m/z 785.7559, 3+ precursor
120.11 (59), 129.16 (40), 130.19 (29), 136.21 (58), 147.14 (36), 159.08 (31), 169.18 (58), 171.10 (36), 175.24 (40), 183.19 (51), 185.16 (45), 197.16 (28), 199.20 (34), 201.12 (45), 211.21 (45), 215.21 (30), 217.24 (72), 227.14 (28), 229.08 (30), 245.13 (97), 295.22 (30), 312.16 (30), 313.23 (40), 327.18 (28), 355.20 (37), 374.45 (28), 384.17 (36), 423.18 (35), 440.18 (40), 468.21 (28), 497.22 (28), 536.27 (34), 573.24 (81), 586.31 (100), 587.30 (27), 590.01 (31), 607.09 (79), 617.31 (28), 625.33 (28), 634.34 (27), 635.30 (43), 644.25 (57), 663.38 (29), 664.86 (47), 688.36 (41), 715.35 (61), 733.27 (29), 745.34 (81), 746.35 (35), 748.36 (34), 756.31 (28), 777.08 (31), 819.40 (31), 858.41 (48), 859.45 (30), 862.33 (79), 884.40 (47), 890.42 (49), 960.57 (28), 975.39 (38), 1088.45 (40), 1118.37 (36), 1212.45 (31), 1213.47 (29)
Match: AHDVIVIAAPMYNFNIPTQLK
Confidence in the match: 99%
PTMs: none | Precursor mass error: +0.1 ppm | Intensity explained: 25% | Neutral mass: 2354.246 Da | Residues the ladder does not order: A1-V4, P10-N13, F14-I16, P17-L20
Identified fragments: Imm-F 120.11; y1-18 129.16; Imm-Y 136.21; y1 147.14; b4 423.18; b5 536.27; y5 586.31; y5 isotope 587.30; b6-18 617.31; b6 635.30; y12(2+) 733.27; b7 748.36; y20-18(3+) 756.31; b8 819.40; b9 890.42; y8 960.57

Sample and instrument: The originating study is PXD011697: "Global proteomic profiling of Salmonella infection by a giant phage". This one is from Salmonella phage SPN3US. Peptides were generated by digestion with trypsin. The measurements were made on Orbitrap Fusion Lumos. MS2 resolution: low (0.5 m/z tolerance).